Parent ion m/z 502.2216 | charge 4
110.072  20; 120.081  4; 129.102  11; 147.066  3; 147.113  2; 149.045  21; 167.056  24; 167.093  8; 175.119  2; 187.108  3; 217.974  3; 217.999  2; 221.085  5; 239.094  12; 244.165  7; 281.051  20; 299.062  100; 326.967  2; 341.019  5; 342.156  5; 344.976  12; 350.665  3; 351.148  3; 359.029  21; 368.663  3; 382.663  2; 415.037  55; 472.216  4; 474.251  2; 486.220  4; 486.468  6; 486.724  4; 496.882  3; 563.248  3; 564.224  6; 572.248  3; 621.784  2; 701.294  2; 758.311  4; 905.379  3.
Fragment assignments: 147.113 = y1+, 244.165 = y2+, 564.224 = y4+, 701.294 = y5+, 351.148 = y5++, 758.311 = y6+, 905.379 = y7+, 572.248 = y9++, 621.784 = y10++, 382.663 = b6++, 129.102 = y1-H2O+, 563.248 = y9-H2O++, 167.093 = a1+, 486.220 = p-CH4SO++++, 110.072 = imm H, 120.081 = imm F, 486.468 = p-CH4SO++++ isotope, 486.724 = p-CH4SO++++ 2nd isotope
Candidate: (cam)-HDVM(ox)AHVHTFGHC(cam)C(cam)PK
Probability: 0.25
Lower-ranked matches: HDVM(ox)AH(cam)VHTFGHC(cam)C(cam)PK [0.20]; H(cam)DVM(ox)AHVHTFGHC(cam)C(cam)PK [0.20]; HD(cam)VM(ox)AHVHTFGHC(cam)C(cam)PK [0.10]; something unlisted [0.25]
The peaks do not settle the modification site.

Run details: The material is from Homo sapiens. The enzyme used for digestion was trypsin. Spectra from Q Exactive, fragmentation method HCD.